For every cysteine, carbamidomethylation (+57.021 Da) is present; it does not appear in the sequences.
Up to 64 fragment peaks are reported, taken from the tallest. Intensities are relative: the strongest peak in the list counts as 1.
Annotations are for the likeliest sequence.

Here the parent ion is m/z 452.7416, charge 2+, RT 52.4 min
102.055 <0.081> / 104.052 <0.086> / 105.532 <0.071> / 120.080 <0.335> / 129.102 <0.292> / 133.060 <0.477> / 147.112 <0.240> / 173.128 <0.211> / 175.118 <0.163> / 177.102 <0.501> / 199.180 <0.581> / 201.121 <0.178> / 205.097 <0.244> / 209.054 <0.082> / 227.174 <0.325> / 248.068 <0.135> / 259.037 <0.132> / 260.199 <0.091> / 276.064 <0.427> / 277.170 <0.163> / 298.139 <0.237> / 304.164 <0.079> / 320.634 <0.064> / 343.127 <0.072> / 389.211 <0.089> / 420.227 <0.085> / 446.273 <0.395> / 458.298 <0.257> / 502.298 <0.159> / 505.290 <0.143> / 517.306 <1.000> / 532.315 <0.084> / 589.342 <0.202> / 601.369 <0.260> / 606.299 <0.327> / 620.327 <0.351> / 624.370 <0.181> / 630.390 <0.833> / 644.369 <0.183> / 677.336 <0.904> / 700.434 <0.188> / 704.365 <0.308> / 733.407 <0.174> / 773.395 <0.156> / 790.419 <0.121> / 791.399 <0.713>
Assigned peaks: 104.05: imm(M), 129.10: y1-H2O+, 147.11: y1+, 173.13: a2+, 201.12: b2+, 260.20: y2+, 298.14: b3-H2O+, 458.30: y4+, 589.34: y5+, 704.37: y6+, 773.40: y7-H2O+, 791.40: y7+
First choice: ISDMPTIK (confidence 99%)
Modified residues: none
Formula: C39H69N9O13S
Monoisotopic mass: 903.4736 Da
Explained intensity: 24%
Stretches of unproven order: P5-T6
Another precursor seems to contribute: GFVVINQK, 2+, precursor 452.77. Ions: 205.10: b2+, 304.16: b3+, 502.30: y4+, 601.37: y5+, 700.43: y6+

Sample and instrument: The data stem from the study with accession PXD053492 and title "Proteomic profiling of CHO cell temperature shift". Sample source (organism): Cricetulus griseus. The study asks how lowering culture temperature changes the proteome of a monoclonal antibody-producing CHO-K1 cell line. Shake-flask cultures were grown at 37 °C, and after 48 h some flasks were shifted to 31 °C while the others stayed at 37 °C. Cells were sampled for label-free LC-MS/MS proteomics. Sample details: strain: CHO-K1 (monoclonal antibody producing); material: cells; medium: SFM-II; treatment: temperature shift to 31 °C. Enzyme used for proteolysis: trypsin. How were the spectra acquired? On Orbitrap Eclipse, using HCD.